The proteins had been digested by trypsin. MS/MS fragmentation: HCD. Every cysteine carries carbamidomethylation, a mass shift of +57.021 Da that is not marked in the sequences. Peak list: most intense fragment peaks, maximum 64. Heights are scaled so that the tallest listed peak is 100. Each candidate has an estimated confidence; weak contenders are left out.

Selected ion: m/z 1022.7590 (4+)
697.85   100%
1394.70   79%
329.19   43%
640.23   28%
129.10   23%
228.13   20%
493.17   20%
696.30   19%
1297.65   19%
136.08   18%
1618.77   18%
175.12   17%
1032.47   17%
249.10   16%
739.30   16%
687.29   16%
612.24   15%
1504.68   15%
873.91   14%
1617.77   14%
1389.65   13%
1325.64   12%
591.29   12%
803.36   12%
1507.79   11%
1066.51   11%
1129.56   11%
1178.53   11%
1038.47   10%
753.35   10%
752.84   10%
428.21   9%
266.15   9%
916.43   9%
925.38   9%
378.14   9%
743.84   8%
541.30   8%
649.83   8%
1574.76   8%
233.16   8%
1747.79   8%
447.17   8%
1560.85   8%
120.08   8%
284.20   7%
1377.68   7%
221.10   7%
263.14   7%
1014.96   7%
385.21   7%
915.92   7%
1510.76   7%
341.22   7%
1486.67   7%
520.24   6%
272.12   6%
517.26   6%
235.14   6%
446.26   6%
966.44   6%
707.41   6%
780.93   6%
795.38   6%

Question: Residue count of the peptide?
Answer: The peptide has 36 residues.

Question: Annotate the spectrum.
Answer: {"120.08": "immonium F", "136.08": "immonium Y", "175.12": "y1", "221.10": "a2", "249.10": "b2", "266.15": "int(PPA)", "284.20": "int(GLI)", "329.19": "y3", "378.14": "b3", "447.17": "int(ETTD)", "493.17": "b4", "591.29": "y5", "612.24": "a5", "640.23": "b5", "687.29": "b11-H2O^2", "696.30": "b11^2", "697.85": "y13^2", "739.30": "b6", "743.84": "b12-H2O^2", "752.84": "b12^2", "753.35": "b12^2 isotope", "803.36": "y7", "873.91": "b14^2", "915.92": "b15-NH3^2", "916.43": "b15-NH3^2 isotope", "925.38": "b7", "966.44": "b16-NH3^2", "1032.47": "b17^2", "1038.47": "b8", "1129.56": "y10", "1297.65": "y12", "1377.68": "y13-NH3", "1394.70": "y13", "1486.67": "b12-H2O", "1504.68": "b12", "1507.79": "y14", "1617.77": "b13", "1618.77": "b13 isotope"}

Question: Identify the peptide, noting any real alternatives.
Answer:
1. (-17.03)-QHEDFVWLHDTLIETTDYAGLIIPPAPTKPDFDGPR (confidence 0.99)

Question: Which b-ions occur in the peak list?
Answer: b2, b3, b4, b5, b6, b7, b8, b11, b12, b13, b14 and b17.

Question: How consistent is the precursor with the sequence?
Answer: The error is +1.6 ppm relative to the theoretical m/z of 1022.7574.

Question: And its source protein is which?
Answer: Sorting nexin-5 (SNX5, Q9Y5X3), residues 68 to 103.